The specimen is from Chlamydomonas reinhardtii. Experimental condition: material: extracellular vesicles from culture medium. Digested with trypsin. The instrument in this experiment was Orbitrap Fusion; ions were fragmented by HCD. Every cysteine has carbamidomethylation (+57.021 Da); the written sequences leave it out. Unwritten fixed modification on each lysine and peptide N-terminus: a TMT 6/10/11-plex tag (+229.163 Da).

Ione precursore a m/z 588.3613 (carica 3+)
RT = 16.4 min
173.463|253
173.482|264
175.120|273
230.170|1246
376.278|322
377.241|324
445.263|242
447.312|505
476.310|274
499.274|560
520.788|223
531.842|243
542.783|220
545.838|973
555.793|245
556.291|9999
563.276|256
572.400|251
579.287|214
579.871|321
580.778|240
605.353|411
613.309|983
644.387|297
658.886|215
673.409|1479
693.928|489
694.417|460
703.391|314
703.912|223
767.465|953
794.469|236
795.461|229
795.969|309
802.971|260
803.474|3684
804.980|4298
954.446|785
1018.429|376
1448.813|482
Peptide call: FVEQKPEAK
Certainty: very high
Could also be: nothing close
Modified residues: only the fixed ones | Calculated mass: 1762.0598 Da | Cleavages seen: 6 of 8 | From protein: Elongation factor 3 (CHLRE_04g222700v5, A8ISZ1) | Observed mass: 1762.062 Da
Peak annotations: 230.17: tag ion | 376.28: y1 | 377.24: b1 | 447.31: y2 | 476.31: b2 | 545.84: b5 2+ | 579.87: y6 2+ | 605.35: b3 | 644.39: y7 2+ | 658.89: b7 2+ | 673.41: y4 | 693.93: y8 2+ | 694.42: b8 2+